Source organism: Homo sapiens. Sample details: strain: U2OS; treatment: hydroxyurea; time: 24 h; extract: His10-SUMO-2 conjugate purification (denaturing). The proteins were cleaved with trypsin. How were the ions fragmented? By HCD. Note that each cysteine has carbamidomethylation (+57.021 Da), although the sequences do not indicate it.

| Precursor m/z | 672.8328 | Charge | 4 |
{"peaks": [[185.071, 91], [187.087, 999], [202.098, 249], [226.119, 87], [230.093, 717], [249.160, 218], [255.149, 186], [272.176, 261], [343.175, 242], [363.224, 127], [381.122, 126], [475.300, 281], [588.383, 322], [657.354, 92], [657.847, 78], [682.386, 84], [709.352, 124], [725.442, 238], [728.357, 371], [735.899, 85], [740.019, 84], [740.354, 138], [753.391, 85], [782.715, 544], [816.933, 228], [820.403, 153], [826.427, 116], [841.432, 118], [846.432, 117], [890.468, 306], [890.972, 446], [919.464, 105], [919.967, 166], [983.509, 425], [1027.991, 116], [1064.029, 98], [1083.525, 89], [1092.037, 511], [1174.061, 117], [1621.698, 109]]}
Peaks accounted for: [(475.300, "y4"), (588.383, "y5 +L"), (725.442, "y6 +H"), (363.224, "y6(2+)"), (657.354, "y11(2+)"), (816.933, "y13(2+) +YR"), (890.468, "y14(2+) +F"), (983.509, "y15(2+) +W"), (709.352, "y16(3+) +C"), (1092.037, "y17(2+) +G"), (728.357, "y17(3+)"), (782.715, "y18(3+) +Y"), (820.403, "y19(3+) +L"), (230.093, "b1 +[Carbamyl]-W"), (343.175, "b2 +L"), (1083.525, "y17-17(2+)"), (202.098, "a1"), (381.122, "int(YGC)"), (890.972, "y14(2+) M+1")]
Leading candidate: [Carbamyl]-WLYGCWFYRPNETFHLATRK
Chance of being right: 99%
Formula: C127H174N34O30S
Theoretical neutral mass: 2687.2856 Da
Protein match: Protein polybromo-1 (PBRM1, Q86U86)
Order not fixed by the main ion series: Y8-R9, P10-F14, A17-K20